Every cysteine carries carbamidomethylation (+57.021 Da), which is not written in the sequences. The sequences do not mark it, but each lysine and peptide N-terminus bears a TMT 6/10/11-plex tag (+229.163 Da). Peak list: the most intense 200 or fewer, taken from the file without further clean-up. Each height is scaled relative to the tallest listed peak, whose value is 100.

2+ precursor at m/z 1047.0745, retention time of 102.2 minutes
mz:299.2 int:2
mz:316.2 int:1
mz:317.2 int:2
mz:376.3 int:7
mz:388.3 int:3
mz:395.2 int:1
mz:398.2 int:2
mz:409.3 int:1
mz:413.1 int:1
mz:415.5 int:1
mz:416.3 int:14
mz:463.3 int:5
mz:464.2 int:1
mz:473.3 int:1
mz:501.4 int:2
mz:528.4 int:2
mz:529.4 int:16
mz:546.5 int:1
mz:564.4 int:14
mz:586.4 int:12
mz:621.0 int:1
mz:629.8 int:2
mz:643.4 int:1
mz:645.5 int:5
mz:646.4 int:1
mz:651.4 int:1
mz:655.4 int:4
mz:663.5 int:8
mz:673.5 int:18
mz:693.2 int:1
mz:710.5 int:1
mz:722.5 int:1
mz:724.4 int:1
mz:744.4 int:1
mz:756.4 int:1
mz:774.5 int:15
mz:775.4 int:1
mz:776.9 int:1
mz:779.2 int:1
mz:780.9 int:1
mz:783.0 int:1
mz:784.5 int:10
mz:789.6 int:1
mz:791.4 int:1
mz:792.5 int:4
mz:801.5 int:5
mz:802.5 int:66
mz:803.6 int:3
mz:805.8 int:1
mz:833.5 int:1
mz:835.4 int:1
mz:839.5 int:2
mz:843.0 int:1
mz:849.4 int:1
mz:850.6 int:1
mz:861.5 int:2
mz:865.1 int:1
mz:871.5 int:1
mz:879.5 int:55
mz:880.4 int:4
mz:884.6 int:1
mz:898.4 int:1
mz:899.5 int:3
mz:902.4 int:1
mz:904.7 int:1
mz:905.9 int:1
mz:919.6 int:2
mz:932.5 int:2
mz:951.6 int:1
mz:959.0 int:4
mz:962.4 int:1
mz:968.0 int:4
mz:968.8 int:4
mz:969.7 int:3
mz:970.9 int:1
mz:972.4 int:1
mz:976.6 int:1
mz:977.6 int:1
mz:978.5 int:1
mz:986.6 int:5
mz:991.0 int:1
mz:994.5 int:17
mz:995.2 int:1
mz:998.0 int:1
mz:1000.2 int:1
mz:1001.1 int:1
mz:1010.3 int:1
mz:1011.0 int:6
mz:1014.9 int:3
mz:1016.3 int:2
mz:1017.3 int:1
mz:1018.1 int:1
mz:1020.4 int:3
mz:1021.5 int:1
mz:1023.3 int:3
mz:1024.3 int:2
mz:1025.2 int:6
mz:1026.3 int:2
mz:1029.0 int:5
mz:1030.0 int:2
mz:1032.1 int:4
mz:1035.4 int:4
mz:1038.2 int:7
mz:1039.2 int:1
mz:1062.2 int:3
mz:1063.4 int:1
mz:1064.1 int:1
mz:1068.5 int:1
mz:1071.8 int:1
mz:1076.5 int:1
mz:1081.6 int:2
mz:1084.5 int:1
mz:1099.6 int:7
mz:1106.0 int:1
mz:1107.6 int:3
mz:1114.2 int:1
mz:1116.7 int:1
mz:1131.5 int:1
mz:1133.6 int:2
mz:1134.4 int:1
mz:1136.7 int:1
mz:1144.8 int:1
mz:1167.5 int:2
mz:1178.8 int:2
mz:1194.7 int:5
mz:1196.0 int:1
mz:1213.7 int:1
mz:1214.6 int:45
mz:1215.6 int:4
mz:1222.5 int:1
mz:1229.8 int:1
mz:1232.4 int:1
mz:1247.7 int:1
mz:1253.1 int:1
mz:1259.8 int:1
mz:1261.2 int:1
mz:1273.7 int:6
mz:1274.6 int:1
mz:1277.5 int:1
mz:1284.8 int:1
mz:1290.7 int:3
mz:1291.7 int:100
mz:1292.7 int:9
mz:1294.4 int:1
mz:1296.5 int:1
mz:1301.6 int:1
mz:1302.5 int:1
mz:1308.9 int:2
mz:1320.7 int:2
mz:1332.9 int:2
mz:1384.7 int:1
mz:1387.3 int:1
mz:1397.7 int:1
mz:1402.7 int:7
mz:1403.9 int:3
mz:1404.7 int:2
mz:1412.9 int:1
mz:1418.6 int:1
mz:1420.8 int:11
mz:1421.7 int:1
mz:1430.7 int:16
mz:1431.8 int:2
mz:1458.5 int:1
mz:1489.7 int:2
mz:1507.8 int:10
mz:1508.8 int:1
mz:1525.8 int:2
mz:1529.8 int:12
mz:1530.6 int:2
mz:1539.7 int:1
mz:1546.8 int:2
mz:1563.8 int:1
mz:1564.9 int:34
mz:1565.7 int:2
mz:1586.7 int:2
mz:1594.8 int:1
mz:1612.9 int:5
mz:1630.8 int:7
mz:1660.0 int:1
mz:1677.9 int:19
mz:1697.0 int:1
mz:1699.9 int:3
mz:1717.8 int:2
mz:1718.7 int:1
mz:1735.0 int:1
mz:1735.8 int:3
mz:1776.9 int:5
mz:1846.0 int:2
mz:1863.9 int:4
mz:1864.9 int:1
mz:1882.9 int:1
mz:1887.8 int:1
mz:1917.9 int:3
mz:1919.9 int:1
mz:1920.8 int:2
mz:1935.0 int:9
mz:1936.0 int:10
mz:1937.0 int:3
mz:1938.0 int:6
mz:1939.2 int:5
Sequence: SVLGSEPSLDSEVTSK
Confidence in the match: 0.99
Competing matches: none
Mods: only the fixed ones
Formula: C84[13C]8H155N19[15N]2O33
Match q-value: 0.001
Protein: Dipeptidyl peptidase 3 (DPP3, Q9NY33)
Protein positions: 218-233
Taxon: Homo sapiens
Cleavage: one end was not made by the enzyme
Peak labels: 376.3 (y1); 463.3 (y2); 564.4 (y3); 663.5 (y4); 792.5 (y5); 879.5 (y6); 994.5 (y7); 1107.6 (y8); 1194.7 (y9); 1291.7 (y10); 1420.8 (y11); 1507.8 (y12); 1564.9 (y13); 1677.9 (y14); 839.5 (y14^2); 1776.9 (y15); 317.2 (b1); 416.3 (b2); 529.4 (b3); 586.4 (b4); 673.5 (b5); 802.5 (b6); 899.5 (b7); 986.6 (b8); 1099.6 (b9); 1214.6 (b10); 1430.7 (b12); 1529.8 (b13); 1630.8 (b14); 1717.8 (b15); 861.5 (y6-H2O); 1546.8 (y13-H2O); 655.4 (b5-H2O); 784.5 (b6-H2O); 1081.6 (b9-H2O); 1612.9 (b14-H2O); 1699.9 (b15-H2O); 388.3 (a2); 501.4 (a3); 774.5 (a6 or y5-H2O); 1038.2 (prec-H2O^2); 464.2 (y2 iso1); 803.6 (b6 iso1); 880.4 (y6 iso1); 1215.6 (b10 iso1); 1292.7 (y10 iso1); 1421.7 (y11 iso1); 1431.8 (b12 iso1); 1508.8 (y12 iso1); 1530.6 (b13 iso1); 1565.7 (y13 iso1); 1718.7 (b15 iso1)

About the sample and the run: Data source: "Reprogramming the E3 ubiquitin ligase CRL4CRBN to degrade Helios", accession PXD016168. The sample is from Homo sapiens. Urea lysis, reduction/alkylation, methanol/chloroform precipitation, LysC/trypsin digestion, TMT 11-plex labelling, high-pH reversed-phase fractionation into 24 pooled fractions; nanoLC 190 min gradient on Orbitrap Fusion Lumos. The sample: run type: fraction series; strain: Jurkat; material: cells; health: T-cell acute lymphoblastic leukemia cell line; time: 4 hours; tmt channels: vehicle (DMSO) x3, ALV1 1 µM, ALV2 1 µM; fraction: 9. Protease: trypsin. Mass spectrometer Orbitrap Fusion Lumos, fragmentation CID. MS2 resolution: low (0.5 m/z tolerance).